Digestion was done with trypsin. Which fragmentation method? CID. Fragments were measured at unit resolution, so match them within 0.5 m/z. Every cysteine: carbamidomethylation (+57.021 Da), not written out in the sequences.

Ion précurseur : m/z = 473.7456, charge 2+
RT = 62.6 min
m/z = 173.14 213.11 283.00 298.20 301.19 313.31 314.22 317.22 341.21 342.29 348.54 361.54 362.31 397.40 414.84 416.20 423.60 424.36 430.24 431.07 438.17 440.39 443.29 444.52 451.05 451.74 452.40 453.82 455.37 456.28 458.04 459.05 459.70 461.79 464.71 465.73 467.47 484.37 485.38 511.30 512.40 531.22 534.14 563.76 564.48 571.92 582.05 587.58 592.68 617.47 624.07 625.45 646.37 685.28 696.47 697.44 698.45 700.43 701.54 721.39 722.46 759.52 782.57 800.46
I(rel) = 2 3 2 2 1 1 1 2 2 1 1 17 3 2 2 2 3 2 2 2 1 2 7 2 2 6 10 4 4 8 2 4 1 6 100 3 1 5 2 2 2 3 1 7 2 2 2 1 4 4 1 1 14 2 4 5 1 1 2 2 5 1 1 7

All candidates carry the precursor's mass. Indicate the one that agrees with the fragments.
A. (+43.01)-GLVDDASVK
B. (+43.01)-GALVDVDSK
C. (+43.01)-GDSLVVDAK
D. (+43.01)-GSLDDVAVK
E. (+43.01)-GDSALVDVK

Candidate D: (+43.01)-GSLDDVAVK.

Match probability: 0.85
Peak identities: [(646.37, "y6"), (416.20, "b4"), (531.22, "b5"), (800.46, "b8"), (464.71, "prec-H2O^2+")]